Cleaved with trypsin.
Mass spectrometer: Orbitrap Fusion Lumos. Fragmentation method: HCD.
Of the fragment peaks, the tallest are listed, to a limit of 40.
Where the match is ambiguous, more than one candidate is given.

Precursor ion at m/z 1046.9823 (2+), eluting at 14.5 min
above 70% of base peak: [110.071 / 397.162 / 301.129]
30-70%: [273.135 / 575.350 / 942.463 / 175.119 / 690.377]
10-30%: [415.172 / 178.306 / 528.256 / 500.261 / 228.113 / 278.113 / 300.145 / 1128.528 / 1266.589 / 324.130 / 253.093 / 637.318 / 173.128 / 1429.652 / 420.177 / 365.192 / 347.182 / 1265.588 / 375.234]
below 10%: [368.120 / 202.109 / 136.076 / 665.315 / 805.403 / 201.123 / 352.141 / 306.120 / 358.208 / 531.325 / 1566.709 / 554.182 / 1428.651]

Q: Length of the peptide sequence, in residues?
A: It contains 17 residues.

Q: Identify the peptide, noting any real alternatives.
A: HYNIHYHADHDDTVSIR
Confidence in the match: confident, 99%
Close rivals: -

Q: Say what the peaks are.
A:
- 110.071: Imm-H
- 136.076: Imm-Y
- 173.128: internal TV-CO
- 175.119: y1
- 201.123: internal TV
- 253.093: internal DH
- 273.135: a2
- 278.113: internal YN
- 301.129: b2
- 324.130: internal HAD
- 358.208: y3-NH3
- 365.192: internal NIH
- 368.120: internal DHD
- 375.234: y3
- 397.162: b3-H2O
- 415.172: b3
- 500.261: a4
- 528.256: b4
- 575.350: y5
- 637.318: a5
- 665.315: b5
- 690.377: y6
- 805.403: y7
- 942.463: y8
- 1128.528: y10
- 1265.588: y11
- 1266.589: y11 iso1
- 1428.651: y12
- 1429.652: y12 iso1

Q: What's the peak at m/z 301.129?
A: That peak, m/z 301.129, is b2: the first 2 residues (HY), charge 1+.

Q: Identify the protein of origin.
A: Hemocyanin subunit 3 (A0A0U1ZX76), residues 481 to 497; number of other genes with the same peptide: 1.